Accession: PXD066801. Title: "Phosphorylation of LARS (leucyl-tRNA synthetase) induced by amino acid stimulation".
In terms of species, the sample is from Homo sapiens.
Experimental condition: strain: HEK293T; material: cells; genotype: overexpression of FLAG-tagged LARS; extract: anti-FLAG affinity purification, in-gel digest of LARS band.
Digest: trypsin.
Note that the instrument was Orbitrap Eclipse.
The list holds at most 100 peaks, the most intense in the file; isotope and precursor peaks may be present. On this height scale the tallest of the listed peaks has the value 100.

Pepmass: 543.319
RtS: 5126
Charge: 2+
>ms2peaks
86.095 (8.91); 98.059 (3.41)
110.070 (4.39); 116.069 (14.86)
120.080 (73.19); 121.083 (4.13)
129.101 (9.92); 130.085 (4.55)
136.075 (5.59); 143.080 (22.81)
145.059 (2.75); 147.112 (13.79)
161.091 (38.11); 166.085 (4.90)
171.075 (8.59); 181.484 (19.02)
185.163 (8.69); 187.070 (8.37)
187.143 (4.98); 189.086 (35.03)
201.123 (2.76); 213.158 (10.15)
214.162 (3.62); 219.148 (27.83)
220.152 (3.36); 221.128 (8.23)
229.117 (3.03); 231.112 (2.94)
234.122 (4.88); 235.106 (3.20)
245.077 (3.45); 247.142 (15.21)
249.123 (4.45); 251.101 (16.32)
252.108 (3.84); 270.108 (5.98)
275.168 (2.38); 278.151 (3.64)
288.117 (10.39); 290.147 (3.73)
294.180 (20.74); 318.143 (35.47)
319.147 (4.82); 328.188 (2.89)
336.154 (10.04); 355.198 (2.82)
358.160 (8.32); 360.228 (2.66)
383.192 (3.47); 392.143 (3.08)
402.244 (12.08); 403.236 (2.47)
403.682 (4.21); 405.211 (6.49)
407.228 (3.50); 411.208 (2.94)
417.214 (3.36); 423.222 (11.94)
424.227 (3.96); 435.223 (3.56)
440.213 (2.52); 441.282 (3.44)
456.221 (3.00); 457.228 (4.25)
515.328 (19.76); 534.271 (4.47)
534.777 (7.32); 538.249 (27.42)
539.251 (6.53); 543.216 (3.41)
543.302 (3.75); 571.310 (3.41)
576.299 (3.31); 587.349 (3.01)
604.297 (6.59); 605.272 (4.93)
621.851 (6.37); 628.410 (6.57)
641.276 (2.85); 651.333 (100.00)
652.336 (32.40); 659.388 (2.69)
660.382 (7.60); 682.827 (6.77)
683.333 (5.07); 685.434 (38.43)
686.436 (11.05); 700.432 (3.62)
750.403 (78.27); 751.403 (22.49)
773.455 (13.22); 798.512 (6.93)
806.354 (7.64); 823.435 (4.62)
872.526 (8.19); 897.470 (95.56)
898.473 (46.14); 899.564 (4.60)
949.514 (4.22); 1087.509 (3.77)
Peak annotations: y4 at 402.244, y5 +I at 515.328, y6 +I at 628.410, y7 +G at 685.434, y8 +L at 798.512, y9 +T at 899.564, b2 +GE at 187.070, b3 +T at 288.117, b6 +LGI at 571.310, y9-H2O²⁺ at 441.282, b3-H2O at 270.108, b4-H2O at 383.192, b5-H2O at 440.213, L/I immonium at 86.095, y7 M+1 at 686.436
Proposed peptide: GETLGIIGLGR
Confidence: 90%
Modified residues: none
Matched intensity: 12%
Bond coverage: 6 of 10
Neutral mass: 1084.623 Da
Residues the ladder does not order: G1-E2, G8-R11
Probable co-eluting peptide: STFVLDEFK, charge 2, m/z 543.28; its peaks: y1 at 147.112, b2 at 189.086, y2 at 294.180, b3 at 336.154, y3 at 423.222, b4 at 435.223, y4 at 538.249, y5 at 651.333, y6 at 750.403, y7 at 897.470